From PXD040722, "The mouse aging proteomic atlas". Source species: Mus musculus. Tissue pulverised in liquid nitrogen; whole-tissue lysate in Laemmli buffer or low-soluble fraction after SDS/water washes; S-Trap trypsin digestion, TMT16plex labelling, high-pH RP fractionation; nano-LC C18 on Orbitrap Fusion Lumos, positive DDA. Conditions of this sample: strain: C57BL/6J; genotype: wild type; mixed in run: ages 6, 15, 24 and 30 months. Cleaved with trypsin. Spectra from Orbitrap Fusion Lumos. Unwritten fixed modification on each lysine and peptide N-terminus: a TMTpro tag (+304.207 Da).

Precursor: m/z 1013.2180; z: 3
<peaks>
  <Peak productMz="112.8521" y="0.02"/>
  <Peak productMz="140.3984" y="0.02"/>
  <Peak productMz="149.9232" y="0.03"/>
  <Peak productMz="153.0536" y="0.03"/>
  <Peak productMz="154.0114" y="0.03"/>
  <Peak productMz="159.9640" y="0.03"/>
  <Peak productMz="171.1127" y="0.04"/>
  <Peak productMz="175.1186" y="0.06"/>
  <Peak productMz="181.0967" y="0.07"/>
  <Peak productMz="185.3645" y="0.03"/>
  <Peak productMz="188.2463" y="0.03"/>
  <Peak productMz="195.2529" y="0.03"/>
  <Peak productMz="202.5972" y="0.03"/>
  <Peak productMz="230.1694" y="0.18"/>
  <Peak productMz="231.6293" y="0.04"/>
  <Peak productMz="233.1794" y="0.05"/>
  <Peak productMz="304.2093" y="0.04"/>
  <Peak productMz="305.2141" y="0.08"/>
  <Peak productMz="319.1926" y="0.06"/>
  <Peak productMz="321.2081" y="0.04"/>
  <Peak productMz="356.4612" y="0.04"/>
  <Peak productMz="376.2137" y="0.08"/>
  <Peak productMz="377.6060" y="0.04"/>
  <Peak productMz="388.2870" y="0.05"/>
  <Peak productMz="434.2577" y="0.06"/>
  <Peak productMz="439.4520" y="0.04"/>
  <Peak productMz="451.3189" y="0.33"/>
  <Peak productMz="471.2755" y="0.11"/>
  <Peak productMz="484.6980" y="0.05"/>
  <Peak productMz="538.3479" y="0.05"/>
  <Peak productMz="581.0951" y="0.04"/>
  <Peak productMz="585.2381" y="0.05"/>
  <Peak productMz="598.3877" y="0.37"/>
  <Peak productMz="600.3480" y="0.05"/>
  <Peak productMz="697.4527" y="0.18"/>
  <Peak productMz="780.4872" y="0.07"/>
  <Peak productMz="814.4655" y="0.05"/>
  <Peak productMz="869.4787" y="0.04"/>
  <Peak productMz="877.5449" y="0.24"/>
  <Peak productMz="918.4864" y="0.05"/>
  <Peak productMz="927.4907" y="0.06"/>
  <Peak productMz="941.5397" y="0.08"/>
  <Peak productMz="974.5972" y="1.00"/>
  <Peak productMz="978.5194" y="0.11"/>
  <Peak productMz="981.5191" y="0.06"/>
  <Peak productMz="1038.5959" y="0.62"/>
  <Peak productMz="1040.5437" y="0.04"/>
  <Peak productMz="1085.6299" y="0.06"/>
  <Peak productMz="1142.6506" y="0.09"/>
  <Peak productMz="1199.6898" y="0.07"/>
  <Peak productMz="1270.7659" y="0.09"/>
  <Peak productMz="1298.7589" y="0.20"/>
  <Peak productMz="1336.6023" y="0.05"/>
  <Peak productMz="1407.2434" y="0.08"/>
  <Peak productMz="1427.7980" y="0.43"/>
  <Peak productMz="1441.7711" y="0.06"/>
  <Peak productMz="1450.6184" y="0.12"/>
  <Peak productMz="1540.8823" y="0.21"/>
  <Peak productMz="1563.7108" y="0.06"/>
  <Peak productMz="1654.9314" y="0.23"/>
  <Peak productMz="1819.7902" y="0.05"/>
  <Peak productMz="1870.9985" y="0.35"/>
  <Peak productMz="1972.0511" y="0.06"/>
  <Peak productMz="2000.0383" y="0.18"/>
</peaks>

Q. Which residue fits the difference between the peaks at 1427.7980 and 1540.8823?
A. Gap 113.0843: leucine or isoleucine (L/I), residue mass 113.0841.

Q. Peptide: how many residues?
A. Peptide length = 18 residues.

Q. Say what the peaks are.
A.
451.3189	y_1
598.3877	y_2
697.4527	y_3
941.5397	y_5
471.2755	y_5(2+)
1038.5959	y_6
434.2577	b_1
1199.6898	b_5
600.3480	b_5(2+)
1298.7589	b_6
1427.7980	b_7
1540.8823	b_8
1654.9314	b_9
1870.9985	b_11
2000.0383	b_12
780.4872	y_4-CH4SO
877.5449	y_5-CH4SO
974.5972	y_6-CH4SO
869.4787	b_10-H2O(2+)
927.4907	b_11-NH3(2+)
1040.5437	b_13-NH3(2+)
1270.7659	a_6
1972.0511	a_12
305.2141	intact tag

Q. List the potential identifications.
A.
  EKFEGVELNTDEPPM(+15.99)VFK: firm

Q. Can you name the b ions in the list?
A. b1, b5, b6, b7, b8, b9, b11 and b12.

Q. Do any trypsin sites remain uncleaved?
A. 1, on the C-terminal side of K2.